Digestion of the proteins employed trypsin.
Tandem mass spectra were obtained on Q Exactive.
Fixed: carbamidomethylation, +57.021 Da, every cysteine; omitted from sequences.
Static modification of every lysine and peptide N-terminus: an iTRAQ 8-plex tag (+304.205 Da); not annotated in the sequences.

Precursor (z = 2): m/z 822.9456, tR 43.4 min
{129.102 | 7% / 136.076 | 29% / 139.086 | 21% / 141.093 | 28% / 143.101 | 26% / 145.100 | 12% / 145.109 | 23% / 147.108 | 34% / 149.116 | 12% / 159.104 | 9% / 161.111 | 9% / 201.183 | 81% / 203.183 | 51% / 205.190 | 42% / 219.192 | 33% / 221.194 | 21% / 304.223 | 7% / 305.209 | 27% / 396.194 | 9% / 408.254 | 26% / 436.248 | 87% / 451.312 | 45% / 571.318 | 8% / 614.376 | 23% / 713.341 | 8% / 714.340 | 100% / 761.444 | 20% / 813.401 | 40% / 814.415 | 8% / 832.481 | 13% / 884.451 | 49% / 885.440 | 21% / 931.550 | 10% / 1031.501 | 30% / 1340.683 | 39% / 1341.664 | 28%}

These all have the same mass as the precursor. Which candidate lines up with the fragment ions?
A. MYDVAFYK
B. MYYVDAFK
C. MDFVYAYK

MYDVAFYK, labeled A. Matched b and y fragment ions: 10 for A, 2 for B and 4 for C.

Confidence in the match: firm, 99%
Peaks accounted for:
| m/z | ion |
|---|---|
| 136.076 | Imm-Y |
| 305.209 | whole tag |
| 408.254 | a1 |
| 436.248 | b1 |
| 451.312 | y1 |
| 571.318 | a2 |
| 614.376 | y2 |
| 714.340 | b3 |
| 761.444 | y3 |
| 813.401 | b4 |
| 814.415 | p-NH3++ |
| 832.481 | y4 |
| 884.451 | b5 |
| 931.550 | y5 |
| 1031.501 | b6 |